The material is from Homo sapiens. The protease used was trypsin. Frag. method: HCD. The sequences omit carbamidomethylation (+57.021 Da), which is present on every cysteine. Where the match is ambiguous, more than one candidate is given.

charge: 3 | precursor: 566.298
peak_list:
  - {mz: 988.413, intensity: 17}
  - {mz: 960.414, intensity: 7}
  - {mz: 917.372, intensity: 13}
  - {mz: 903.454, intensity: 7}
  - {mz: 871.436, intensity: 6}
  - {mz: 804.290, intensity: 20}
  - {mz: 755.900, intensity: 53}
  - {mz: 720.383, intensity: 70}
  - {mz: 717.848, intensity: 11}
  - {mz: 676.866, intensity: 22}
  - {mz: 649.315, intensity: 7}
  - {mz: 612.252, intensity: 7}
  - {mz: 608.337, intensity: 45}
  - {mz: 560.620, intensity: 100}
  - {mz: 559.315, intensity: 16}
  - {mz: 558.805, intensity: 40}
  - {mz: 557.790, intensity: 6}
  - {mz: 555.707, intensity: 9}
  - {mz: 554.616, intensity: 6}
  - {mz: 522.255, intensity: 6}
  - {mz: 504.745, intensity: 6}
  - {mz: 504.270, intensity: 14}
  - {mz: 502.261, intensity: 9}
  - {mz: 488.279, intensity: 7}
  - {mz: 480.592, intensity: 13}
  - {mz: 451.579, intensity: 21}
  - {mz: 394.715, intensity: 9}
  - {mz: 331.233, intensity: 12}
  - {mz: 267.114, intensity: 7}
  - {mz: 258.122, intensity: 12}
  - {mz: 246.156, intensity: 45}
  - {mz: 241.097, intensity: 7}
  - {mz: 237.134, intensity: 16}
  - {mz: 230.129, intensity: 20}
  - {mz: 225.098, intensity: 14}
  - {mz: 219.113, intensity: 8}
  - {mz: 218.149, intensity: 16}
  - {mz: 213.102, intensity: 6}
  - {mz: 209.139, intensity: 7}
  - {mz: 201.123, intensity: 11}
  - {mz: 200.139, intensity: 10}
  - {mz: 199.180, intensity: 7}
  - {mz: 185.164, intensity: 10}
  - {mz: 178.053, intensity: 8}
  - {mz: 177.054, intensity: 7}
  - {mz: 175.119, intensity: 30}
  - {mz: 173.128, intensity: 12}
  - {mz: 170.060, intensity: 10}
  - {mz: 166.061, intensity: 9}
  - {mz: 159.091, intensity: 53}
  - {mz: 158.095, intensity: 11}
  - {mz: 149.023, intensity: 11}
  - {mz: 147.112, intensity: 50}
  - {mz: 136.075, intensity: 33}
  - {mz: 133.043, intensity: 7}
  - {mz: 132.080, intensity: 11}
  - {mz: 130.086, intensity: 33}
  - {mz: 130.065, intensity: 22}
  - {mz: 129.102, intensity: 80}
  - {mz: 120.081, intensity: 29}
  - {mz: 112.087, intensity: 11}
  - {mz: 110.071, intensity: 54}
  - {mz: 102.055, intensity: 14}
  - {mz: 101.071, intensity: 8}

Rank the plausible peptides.
WASHVLTREELEAR
Certainty: 99%

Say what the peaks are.
175.119  y(1)
246.156  y(2)
488.279  y(4)
502.261  y(8)^2
558.805  y(9)^2
608.337  y(10)^2
676.866  y(11)^2
451.579  y(11)^3
720.383  y(12)^2
480.592  y(12)^3
755.900  y(13)^2
504.270  y(13)^3
258.122  b(2)
717.848  b(12)-NH3^2
230.129  a(2)
560.620  parent-NH3^3
209.139  int(HV-CO)
225.098  int(SH)
237.134  int(HV)
102.055  E immonium
110.071  H immonium
112.087  R-NH3 immonium
159.091  W immonium